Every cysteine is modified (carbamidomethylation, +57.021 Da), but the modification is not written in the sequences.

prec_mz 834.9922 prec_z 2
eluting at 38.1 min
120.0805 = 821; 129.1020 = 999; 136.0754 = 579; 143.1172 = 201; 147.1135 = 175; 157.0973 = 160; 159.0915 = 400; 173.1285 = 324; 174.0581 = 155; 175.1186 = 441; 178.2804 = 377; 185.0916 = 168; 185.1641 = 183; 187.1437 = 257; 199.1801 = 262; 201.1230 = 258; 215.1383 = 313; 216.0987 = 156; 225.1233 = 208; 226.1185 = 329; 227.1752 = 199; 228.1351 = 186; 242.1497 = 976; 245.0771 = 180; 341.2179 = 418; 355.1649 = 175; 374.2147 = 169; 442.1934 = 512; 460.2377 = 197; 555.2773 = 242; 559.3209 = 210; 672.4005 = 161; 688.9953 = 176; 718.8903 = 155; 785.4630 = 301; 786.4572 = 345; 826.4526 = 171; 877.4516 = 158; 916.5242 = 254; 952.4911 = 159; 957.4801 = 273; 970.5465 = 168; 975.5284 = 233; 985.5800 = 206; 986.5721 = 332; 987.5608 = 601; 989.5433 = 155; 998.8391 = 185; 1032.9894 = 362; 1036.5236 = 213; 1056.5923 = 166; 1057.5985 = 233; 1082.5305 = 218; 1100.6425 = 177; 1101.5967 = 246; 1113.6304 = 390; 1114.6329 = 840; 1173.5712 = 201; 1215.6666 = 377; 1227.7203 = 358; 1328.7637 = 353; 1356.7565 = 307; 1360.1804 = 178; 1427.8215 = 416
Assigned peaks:
  175.1186 y1
  559.3209 y5
  672.4005 y6
  916.5242 y8
  987.5608 y9
  1100.6425 y10
  1215.6666 y11
  1328.7637 y12
  1427.8215 y13
  242.1497 b2
  341.2179 b3
  970.5465 y9-NH3
  225.1233 b2-NH3
Best match: IQVIDIAMILAEAIR
Posterior probability: 99%
PTMs: none | Calculated mass: 1667.9644 Da | Precursor error: +3.3 ppm | Bonds covered: 9 of 14 | From protein: ribose-phosphate diphosphokinase (Prps1l1, Q32M04) | Taxon: Mus musculus | Measured neutral mass: 1667.970 Da | Order taken from the database: I1-Q2, M8-I9, A11-I14

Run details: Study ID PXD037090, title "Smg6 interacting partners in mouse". Origin (species): Mus musculus. Conditions of this sample: material: chromatoid body from testis; genotype: Smg6 germ-cell conditional knockout (Ngn3-Cre); extract: DDX4 immunoprecipitation (chromatoid body isolation). Digestion enzyme: trypsin. Fragmentation: HCD; instrument: LTQ Orbitrap Elite.